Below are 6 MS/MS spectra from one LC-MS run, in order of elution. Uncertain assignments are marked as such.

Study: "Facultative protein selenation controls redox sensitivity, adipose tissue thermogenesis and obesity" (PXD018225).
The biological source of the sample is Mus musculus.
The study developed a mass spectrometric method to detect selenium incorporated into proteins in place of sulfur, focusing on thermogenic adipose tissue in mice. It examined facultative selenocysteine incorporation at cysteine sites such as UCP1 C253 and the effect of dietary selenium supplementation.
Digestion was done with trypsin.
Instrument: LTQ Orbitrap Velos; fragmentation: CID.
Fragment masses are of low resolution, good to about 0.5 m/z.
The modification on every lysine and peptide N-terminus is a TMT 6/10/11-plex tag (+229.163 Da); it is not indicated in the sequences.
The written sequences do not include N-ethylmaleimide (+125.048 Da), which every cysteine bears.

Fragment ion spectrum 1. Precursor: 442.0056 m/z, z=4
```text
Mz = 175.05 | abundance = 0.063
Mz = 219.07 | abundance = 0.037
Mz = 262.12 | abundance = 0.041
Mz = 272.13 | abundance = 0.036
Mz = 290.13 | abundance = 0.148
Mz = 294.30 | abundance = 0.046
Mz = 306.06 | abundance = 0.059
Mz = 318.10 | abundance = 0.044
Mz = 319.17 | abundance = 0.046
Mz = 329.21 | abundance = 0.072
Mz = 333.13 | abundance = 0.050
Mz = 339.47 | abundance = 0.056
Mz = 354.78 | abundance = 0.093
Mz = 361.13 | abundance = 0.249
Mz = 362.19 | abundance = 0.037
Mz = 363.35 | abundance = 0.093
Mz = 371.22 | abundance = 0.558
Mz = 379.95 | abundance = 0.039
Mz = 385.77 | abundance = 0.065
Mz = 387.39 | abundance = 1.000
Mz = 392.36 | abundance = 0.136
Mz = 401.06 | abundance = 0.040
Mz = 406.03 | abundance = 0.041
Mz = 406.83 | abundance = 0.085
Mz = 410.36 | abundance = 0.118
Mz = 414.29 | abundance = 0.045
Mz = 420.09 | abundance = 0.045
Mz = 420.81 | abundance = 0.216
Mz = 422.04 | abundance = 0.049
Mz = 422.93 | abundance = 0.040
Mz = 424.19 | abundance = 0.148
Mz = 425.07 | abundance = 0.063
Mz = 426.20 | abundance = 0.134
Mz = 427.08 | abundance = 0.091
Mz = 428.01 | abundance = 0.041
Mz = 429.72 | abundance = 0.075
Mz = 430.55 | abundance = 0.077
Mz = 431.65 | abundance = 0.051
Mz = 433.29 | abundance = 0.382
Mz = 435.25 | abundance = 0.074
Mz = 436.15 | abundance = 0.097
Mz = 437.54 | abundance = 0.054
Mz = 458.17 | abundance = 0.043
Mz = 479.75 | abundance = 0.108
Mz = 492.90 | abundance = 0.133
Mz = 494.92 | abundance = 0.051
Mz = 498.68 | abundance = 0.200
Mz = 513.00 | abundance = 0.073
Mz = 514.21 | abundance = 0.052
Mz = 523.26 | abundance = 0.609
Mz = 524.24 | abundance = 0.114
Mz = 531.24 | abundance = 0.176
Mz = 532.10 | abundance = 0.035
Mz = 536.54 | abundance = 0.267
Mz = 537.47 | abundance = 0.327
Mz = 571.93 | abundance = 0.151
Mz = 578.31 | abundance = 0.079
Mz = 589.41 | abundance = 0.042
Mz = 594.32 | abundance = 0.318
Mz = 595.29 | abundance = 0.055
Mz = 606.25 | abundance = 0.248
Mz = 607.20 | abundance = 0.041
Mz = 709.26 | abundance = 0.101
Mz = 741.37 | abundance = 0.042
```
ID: KGRPFDYNGPR - 0.90
Marked peaks: 387.39 [b6+++], 523.26 [b5++], 361.13 [y6++], 606.25 [y5], 531.24 [b10+++], 479.75 [b8+++], 329.21 [y3], 175.05 [y1], 607.20 [y5 isotope], 272.13 [y2]

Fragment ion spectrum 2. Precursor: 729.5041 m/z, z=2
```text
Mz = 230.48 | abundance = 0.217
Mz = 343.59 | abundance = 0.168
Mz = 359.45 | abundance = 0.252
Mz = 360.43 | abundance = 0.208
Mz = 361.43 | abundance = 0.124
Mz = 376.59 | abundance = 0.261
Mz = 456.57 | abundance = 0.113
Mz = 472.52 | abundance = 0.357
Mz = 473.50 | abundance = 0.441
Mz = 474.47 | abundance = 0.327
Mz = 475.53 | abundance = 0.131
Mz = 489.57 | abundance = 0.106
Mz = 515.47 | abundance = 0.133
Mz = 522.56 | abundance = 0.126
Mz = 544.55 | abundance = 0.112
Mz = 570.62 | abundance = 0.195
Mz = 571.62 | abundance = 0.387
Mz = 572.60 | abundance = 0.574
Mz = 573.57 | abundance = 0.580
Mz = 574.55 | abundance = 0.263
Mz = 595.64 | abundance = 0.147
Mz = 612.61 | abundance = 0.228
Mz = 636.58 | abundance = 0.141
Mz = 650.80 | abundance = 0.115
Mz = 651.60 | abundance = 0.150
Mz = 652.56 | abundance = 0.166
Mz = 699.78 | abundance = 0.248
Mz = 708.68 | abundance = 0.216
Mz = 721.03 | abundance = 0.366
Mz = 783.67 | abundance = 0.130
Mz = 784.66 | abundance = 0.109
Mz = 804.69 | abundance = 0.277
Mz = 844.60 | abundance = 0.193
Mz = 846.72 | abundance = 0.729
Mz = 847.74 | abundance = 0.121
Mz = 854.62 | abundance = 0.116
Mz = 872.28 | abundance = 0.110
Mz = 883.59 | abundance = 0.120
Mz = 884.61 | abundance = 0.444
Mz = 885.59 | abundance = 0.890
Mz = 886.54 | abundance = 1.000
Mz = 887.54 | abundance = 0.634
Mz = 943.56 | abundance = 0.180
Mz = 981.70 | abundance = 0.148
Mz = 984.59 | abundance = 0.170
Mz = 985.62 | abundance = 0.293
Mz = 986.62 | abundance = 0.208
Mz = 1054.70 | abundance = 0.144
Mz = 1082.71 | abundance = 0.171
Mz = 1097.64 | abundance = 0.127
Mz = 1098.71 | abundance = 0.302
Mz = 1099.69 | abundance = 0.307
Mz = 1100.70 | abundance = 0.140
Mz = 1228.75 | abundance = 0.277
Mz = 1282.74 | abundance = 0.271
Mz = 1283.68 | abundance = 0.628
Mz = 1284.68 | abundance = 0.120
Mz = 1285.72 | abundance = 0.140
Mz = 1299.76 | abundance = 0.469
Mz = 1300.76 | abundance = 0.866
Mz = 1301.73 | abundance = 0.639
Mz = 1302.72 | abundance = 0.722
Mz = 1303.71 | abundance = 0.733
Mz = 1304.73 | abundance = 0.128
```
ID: IIRPIFLK - 0.50 or LLRPLFIK - 0.50
Marked peaks for the first candidate: 846.72 [y5], 985.62 [y6-NH3], 804.69 [b5-H2O], 612.61 [b3], 986.62 [y6-NH3 isotope], 1082.71 [b7], 636.58 [y3], 847.74 [y5 isotope], 456.57 [b2], 489.57 [y2]

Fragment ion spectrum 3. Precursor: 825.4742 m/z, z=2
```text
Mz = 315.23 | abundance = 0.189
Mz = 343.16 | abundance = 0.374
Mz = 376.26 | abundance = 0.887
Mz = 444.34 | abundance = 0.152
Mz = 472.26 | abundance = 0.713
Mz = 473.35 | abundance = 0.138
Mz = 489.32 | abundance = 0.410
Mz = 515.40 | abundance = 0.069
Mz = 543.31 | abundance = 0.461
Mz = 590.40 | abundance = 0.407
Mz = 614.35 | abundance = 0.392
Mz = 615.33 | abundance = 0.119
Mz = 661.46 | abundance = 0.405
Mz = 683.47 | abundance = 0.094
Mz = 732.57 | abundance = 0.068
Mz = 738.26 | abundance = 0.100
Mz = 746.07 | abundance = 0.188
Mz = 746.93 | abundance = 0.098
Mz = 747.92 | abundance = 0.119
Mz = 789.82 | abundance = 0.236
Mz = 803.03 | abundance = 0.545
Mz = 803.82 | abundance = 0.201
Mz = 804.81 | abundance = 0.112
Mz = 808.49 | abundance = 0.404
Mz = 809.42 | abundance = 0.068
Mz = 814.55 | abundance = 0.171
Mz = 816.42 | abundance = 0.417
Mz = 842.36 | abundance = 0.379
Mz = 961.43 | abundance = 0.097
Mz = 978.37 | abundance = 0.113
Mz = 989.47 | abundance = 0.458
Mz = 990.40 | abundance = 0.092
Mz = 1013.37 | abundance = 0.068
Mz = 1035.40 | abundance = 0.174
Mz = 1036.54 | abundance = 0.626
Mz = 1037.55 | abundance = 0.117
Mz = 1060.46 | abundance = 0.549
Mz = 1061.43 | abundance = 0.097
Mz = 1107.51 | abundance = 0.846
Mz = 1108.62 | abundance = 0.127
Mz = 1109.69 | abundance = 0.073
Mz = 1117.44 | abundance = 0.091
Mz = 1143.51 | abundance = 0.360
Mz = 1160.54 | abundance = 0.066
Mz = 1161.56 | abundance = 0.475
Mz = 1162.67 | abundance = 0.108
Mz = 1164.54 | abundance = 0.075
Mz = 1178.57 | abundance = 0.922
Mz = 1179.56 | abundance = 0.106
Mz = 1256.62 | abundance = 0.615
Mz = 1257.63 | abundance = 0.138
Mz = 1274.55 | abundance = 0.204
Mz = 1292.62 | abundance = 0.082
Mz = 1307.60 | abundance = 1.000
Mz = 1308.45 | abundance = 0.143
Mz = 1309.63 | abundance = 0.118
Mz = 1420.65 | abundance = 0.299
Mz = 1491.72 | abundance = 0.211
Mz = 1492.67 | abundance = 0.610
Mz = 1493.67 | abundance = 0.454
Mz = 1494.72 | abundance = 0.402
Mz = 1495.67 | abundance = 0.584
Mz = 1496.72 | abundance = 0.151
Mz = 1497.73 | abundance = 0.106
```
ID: IEAACFATIK - 0.99
Marked peaks: 1307.60 [y9], 1178.57 [y8], 376.26 [y1], 1107.51 [y7], 472.26 [b2], 1036.54 [y6], 1256.62 [b9-H2O], 1060.46 [b7], 1161.56 [b8], 543.31 [b3], 989.47 [b6], 816.42 [parent-H2O++], 489.32 [y2], 590.40 [y3], 661.46 [y4], 808.49 [y5], 614.35 [b4], 842.36 [b5], 343.16 [b1], 1143.51 [b8-H2O], 1274.55 [b9], 315.23 [a1], 444.34 [a2], 1308.45 [y9 isotope], 473.35 [b2 isotope], 1257.63 [b9-H2O isotope], 1108.62 [y7 isotope], 615.33 [b4 isotope], 1037.55 [y6 isotope], 1162.67 [b8 isotope], 1179.56 [y8 isotope], 1061.43 [b7 isotope], 961.43 [a6], 990.40 [b6 isotope], 515.40 [a3], 809.42 [y5 isotope], 1160.54 [y8-H2O]

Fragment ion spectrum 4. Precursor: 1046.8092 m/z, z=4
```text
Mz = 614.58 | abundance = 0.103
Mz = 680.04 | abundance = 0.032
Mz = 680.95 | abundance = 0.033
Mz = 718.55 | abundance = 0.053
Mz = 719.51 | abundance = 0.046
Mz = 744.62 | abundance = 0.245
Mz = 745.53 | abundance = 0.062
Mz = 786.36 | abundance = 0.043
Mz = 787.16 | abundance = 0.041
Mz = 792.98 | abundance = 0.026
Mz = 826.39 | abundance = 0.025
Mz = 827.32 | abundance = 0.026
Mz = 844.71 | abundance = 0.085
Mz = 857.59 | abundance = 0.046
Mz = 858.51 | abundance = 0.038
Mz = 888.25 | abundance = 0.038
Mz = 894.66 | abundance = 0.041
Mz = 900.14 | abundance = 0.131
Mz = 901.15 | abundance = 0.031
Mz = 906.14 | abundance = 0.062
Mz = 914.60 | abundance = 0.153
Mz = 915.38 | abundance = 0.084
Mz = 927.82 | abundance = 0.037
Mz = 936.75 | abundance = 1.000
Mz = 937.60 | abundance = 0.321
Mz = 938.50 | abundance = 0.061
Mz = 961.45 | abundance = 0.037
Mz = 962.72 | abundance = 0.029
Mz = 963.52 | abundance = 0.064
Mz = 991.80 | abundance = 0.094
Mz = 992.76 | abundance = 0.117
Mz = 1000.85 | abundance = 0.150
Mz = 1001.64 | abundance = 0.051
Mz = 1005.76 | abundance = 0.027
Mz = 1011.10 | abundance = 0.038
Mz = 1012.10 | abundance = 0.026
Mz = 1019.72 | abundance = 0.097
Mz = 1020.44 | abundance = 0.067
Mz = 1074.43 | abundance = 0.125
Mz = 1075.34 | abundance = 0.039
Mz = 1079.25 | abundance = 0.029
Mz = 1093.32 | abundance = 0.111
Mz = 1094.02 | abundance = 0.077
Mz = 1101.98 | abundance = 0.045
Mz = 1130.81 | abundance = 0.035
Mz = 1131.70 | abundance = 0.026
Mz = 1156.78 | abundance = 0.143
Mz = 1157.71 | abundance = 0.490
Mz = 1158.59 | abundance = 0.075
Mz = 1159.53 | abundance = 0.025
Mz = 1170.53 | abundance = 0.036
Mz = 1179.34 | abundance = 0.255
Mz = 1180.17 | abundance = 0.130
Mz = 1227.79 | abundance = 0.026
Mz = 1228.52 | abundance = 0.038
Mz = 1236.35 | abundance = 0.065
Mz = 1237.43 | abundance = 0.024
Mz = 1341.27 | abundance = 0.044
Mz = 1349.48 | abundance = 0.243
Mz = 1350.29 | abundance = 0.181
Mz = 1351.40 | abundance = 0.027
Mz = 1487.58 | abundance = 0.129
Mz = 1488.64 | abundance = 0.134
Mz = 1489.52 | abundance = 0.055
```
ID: FILDGWHEMEPENPLFQPSPSMNNLVAQKK - 0.99
Marked peaks: 936.75 [y13++], 1179.34 [y17++], 744.62 [b10++], 1349.48 [y20++], 914.60 [b13++ or y4-H2O], 1000.85 [y14++], 1488.64 [b10 isotope], 900.14 [y20+++], 1487.58 [b10], 1074.43 [y15++], 1093.32 [b16++], 614.58 [b8++], 1019.72 [b15++], 844.71 [y11++ or y3-NH3], 1236.35 [y18++], 718.55 [b4], 961.45 [b6], 1130.81 [y16++]

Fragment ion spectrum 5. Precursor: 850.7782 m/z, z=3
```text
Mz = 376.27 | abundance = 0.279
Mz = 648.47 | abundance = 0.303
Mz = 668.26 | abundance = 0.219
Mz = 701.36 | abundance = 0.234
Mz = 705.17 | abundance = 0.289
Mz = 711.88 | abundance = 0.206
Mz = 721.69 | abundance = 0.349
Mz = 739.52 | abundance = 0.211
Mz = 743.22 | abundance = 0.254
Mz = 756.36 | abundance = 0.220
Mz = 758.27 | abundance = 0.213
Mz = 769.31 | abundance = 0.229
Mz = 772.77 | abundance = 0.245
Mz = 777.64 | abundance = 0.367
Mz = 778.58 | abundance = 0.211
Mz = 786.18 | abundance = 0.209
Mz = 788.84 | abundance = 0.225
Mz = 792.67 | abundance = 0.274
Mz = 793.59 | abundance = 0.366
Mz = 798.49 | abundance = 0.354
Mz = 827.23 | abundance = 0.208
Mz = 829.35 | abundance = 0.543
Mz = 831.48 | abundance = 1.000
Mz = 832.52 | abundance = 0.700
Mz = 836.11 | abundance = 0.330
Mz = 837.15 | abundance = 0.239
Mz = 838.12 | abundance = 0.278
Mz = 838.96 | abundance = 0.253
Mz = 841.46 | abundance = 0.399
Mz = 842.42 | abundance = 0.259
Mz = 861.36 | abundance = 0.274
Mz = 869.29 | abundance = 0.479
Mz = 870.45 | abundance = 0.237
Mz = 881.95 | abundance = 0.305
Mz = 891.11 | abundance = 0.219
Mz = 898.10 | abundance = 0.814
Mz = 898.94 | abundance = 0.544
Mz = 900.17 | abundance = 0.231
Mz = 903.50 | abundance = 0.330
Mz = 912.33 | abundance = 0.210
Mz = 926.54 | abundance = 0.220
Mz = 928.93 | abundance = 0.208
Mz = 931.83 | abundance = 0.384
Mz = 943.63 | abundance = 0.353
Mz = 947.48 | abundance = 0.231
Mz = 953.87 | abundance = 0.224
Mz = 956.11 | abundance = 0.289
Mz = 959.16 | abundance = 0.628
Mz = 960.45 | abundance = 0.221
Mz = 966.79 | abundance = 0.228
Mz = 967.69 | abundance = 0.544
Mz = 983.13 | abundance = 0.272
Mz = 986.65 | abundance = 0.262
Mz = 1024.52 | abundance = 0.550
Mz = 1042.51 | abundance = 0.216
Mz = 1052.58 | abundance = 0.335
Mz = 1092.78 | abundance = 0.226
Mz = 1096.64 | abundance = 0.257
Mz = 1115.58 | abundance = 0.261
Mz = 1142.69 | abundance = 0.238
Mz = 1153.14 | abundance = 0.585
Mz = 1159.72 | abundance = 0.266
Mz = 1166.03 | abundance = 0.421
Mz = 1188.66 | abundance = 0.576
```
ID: LEDPDPGVQSAAVNVICELAR - 0.90
Marked peaks: 1153.14 [b19++], 1188.66 [b20++], 829.35 [y6], 1052.58 [b8], 861.36 [b15++], 1096.64 [b18++], 1042.51 [y8]

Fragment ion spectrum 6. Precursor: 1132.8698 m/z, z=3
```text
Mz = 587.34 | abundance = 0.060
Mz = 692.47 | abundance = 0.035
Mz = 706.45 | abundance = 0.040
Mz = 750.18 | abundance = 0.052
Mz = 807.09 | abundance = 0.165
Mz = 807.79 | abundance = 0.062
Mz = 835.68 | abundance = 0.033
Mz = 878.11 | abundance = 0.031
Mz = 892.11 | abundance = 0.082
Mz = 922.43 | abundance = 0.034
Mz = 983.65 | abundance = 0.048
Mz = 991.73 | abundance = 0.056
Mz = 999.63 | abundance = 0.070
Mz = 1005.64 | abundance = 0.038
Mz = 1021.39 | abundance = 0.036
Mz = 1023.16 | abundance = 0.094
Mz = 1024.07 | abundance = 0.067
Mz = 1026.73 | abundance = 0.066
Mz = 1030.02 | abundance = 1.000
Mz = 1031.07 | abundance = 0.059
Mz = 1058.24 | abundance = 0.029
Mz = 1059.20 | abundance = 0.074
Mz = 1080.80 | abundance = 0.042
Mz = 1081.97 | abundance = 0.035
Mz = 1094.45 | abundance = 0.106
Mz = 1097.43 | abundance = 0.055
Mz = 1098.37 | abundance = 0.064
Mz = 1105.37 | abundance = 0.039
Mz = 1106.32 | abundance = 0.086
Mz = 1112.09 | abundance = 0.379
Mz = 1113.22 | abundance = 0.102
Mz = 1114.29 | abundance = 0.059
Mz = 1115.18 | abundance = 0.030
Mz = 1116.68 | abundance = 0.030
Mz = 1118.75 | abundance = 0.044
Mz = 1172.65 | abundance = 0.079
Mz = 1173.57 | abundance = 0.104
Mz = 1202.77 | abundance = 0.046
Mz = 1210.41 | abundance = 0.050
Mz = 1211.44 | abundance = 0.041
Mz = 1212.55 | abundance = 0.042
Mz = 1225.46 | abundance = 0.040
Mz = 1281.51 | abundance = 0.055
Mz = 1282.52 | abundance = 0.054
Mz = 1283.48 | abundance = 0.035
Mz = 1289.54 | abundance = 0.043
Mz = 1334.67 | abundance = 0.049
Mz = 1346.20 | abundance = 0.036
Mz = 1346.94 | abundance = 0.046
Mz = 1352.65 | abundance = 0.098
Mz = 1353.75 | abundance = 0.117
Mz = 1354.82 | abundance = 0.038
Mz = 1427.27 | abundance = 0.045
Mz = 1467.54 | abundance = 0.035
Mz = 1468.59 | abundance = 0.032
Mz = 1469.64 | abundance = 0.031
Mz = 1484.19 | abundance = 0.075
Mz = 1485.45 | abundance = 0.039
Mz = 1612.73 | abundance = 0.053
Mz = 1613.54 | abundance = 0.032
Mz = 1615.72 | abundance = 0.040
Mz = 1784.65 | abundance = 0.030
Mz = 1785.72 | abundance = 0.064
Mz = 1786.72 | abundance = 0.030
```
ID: FTLDCTHPVEDGIM(ox)DAANFEQFLQER - 0.90
Marked peaks: 807.09 [b11++], 1094.45 [b17++], 1352.65 [y11], 1023.16 [b15++], 892.11 [b13++], 807.79 [y13++], 1281.51 [y10], 1282.52 [y10 isotope], 1612.73 [b11], 1334.67 [y11-H2O], 706.45 [b4], 1346.20 [y22++], 692.47 [y5], 1467.54 [y12], 1468.59 [y12 isotope], 1613.54 [b11 isotope]